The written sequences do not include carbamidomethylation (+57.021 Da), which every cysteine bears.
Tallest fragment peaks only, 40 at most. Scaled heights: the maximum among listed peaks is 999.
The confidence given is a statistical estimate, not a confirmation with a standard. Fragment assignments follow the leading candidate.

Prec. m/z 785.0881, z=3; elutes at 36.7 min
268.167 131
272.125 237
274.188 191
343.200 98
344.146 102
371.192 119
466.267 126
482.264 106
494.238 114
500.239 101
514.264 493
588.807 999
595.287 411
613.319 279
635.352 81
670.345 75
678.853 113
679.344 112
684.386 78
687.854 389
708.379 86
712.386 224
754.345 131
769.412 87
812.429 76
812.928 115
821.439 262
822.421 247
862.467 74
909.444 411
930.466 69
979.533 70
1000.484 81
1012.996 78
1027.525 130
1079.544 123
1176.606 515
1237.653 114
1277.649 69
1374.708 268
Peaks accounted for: 494.238 = y4, 595.287 = y5 +T, 708.379 = y6 +I, 822.421 = y7 +N, 909.444 = y8 +S, 1079.544 = y10 +GI, 1176.606 = y11 +P, 588.807 = y11²⁺, 1277.649 = y12 +T, 1374.708 = y13 +P, 687.854 = y13²⁺, 821.439 = y16²⁺ +GPL, 272.125 = b3 +GVD, 371.192 = b4 +V, 500.239 = b5 +E, 613.319 = b6 +L, 712.386 = b7 +V, 769.412 = b8 +G, 979.533 = b10 +PL, 678.853 = y13-H2O²⁺, 679.344 = y13-NH3²⁺, 812.429 = y16-H2O²⁺, 812.928 = y16-NH3²⁺, 862.467 = y17-NH3²⁺, 343.200 = a4, 268.167 = internal-GPL, 344.146 = internal-DVE, 466.267 = internal-PTPGI
Hits:
#1 GVDVELVGPLPTPGISNITTSMR (99%)
Elemental formula: C102H173N27O34S | Share of listed intensity explained: 79% | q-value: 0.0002 | Protein match: Phosphoglucosamine mutase (glmM, Q1D498) | Position in protein: 77-99 | Protein's organism: Myxococcus xanthus | Termini: one end was not made by the enzyme

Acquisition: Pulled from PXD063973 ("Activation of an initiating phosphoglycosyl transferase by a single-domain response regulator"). Source organism: Myxococcus xanthus DK 1622. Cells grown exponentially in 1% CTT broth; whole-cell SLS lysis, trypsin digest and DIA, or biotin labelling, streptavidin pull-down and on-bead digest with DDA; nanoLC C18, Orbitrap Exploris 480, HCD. Recorded for this sample: strain: DK1622 background; material: cells. The protein sample was treated with trypsin for digestion. Mass spectrometer Orbitrap Exploris 480, fragmentation HCD.